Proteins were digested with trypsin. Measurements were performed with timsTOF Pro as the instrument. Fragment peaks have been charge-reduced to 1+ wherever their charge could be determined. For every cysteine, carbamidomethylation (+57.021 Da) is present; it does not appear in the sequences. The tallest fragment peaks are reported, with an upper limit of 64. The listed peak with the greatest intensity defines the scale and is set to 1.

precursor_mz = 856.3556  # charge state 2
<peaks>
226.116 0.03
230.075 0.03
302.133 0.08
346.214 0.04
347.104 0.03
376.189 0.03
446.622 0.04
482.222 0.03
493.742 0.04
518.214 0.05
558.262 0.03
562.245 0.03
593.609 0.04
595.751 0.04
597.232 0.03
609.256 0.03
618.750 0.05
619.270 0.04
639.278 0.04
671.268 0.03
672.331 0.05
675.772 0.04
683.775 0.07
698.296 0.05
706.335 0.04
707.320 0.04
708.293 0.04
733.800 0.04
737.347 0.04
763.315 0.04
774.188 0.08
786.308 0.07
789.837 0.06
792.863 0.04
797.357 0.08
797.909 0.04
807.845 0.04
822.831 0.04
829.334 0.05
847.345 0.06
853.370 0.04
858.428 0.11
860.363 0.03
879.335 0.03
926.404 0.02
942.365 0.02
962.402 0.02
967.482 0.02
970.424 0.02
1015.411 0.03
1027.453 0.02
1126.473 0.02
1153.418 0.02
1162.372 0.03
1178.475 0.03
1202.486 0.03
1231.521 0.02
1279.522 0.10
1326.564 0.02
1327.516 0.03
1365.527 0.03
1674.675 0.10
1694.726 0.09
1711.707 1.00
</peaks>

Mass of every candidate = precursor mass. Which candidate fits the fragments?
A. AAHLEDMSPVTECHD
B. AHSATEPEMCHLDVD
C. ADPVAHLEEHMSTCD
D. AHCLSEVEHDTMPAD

Choice D (AHCLSEVEHDTMPAD). Matched b and y ion counts: 1 for A, 1 for B, 2 for C and 9 for D.

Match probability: 99%
Ions assigned:
* 302.13 = y3
* 786.31 = y7
* 482.22 = b4
* 698.30 = b6
* 797.36 = b7
* 926.40 = b8
* 1178.48 = b10
* 1279.52 = b11
* 789.84 = b14++
* 847.35 = parent-H2O++
* 1711.71 = parent